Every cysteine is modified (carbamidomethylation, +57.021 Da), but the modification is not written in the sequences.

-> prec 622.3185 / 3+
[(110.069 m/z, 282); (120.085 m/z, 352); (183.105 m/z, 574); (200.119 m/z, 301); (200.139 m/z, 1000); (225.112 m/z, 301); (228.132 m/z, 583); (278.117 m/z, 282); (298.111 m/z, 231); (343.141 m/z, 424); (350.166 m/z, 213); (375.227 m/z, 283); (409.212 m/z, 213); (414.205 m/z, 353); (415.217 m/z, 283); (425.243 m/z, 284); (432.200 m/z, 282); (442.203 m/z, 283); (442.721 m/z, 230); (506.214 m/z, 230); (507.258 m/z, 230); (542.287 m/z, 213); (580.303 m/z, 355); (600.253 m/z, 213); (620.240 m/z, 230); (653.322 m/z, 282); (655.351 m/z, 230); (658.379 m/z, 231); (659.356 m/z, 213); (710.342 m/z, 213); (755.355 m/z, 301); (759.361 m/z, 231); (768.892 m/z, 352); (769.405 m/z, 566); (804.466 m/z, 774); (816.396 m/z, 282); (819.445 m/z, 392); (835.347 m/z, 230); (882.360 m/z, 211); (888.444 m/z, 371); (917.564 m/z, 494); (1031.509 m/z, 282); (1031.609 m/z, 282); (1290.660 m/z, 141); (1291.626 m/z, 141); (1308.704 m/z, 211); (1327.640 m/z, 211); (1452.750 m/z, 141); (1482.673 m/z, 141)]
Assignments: 804.466 is y6, 917.564 is y7 +I, 1031.609 is y8 +N, 1308.704 is y10 +NY, 768.892 is y12++ +PM, 819.445 is y13++ +T, 228.132 is b2 +NL, 409.212 is b4-NH3, 200.139 is a2, 343.141 is int PMN, 432.200 is int FFH, 110.069 is Imm-H
Rank 1: NLTPMNYNIFFHLLK
Probability: 90%
Modifications: none
Chemical formula: C89H133N21O21S
Monoisotopic mass: 1863.9706 Da
Precursor error: -19.8 ppm
Bond coverage: 6 of 14
Protein's organism: Homo sapiens
Measured neutral mass: 1863.934 Da

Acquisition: Sampled organism(s): Homo sapiens. The sample: strain: 201B7 induced pluripotent stem cell line (passage 32); material: cell lysate tryptic digest. Enzyme: trypsin. Acquisition instrument: TripleTOF 5600.